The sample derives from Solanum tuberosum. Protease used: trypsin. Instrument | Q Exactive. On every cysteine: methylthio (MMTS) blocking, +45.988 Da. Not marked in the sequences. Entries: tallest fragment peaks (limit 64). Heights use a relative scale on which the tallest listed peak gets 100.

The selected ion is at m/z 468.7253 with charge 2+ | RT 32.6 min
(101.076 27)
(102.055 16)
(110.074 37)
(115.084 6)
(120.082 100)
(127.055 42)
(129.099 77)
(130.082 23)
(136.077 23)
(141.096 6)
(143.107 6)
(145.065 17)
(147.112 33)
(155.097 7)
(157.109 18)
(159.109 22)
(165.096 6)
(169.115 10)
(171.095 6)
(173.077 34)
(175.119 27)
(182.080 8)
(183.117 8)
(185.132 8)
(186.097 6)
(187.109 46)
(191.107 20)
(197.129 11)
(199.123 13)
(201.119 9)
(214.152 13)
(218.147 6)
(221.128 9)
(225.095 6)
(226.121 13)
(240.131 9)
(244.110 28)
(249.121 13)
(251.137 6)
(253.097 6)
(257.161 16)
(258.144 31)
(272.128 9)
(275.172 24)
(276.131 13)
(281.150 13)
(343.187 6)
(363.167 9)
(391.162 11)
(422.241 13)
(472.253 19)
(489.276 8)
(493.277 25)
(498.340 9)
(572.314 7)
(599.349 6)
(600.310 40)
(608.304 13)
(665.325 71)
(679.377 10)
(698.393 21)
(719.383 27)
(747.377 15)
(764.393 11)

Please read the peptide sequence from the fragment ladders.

Precursor m/z 468.7253 at 2+ works out to 935.436 Da neutral mass.

y series read C-terminus first; origin at water plus a proton (19.018):
y1 147.112: +128.094 = K
y2 275.172: +128.060 = Q
y3 422.241: +147.069 = F
y4 493.277: +71.036 = A
y5 608.304: +115.027 = D
y6 665.325: +57.021 = G
y7 764.393: +99.068 = V
Taking the last y ion from MH+ leaves 172.05 = a gap consistent with D + G

What the steps support is (172.05 Da)VGDAFQK; they leave the rest open.

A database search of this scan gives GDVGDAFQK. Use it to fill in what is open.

172.05 Da is GD, whose residues add up to 172.048.
Calculated mass 935.435 Da; observed 935.436 Da.

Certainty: very strong, 99%
Identified fragments: 147.112 (y(1)); 275.172 (y(2)); 422.241 (y(3)); 493.277 (y(4)); 608.304 (y(5)); 665.325 (y(6)); 764.393 (y(7)); 272.128 (b(3)); 257.161 (y(2)-H2O); 258.144 (y(2)-NH3); 391.162 (internal GDAF); 120.082 (immonium F)